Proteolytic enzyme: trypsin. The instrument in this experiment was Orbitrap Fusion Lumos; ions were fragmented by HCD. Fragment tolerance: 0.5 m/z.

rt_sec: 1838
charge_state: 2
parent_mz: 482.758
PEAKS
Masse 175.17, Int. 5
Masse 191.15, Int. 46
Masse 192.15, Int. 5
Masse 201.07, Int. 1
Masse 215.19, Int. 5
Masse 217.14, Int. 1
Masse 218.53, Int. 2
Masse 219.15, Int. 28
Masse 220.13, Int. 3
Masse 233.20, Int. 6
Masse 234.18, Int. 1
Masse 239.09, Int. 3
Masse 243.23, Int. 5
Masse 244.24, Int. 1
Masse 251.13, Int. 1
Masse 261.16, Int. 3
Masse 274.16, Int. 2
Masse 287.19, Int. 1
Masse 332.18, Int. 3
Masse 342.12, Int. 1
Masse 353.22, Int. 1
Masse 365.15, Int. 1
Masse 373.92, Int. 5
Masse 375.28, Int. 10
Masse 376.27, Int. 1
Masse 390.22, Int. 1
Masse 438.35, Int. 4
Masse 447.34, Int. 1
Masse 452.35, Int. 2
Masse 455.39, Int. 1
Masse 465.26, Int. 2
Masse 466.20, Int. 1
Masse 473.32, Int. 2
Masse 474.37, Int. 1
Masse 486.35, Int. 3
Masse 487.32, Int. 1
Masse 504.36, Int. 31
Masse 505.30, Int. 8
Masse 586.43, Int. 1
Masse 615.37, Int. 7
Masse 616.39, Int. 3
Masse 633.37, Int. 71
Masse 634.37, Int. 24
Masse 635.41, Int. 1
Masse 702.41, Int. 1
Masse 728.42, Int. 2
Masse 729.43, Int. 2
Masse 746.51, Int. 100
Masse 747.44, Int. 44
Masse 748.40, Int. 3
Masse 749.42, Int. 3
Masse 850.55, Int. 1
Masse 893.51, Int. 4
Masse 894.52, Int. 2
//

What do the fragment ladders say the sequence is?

Precursor at m/z 482.758 and 2+, hence neutral mass 963.501 Da.

Reading the y ions from the C-terminus, with water plus a proton (19.018) as the start:
y1 175.17: +156.15 = R
y3 375.28: +200.11 = a gap (could be A + E, or C + P, or L/I + S, or T + V, in either order)
y4 504.36: +129.08 = E
y5 633.37: +129.01 = E
y6 746.51: +113.14 = L/I
y7 893.51: +147.00 = F
Gap from the last y ion to MH+: 71.00 = A

b ladder from the N-terminus, baseline proton = 1.007:
b2 219.15: +218.14 = a gap (could be A + F, or A + M(+15.99), or C + D, or M + S, in either order)
b3 332.18: +113.03 = L/I

The steps fix AFLEE<gap 200.11>R, where a mass stands for residues that they leave open. I and L are not distinguished.

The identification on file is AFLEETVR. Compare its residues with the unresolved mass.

200.11 = TV (calculated 200.116)
Peptide mass: 963.503 Da (calculated).

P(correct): 99%
Assigned peaks: y1+ 175.17; a2+ 191.15; b2+ 219.15; b3+ 332.18; y6++ 373.92; y3+ 375.28; y3+ isotope 376.27; y4-H2O+ 486.35; y4+ 504.36; y4+ isotope 505.30; y5-H2O+ 615.37; y5+ 633.37; y5+ isotope 634.37; y6-NH3+ 729.43; y6+ 746.51; y6+ isotope 747.44; y7+ 893.51; y7+ isotope 894.52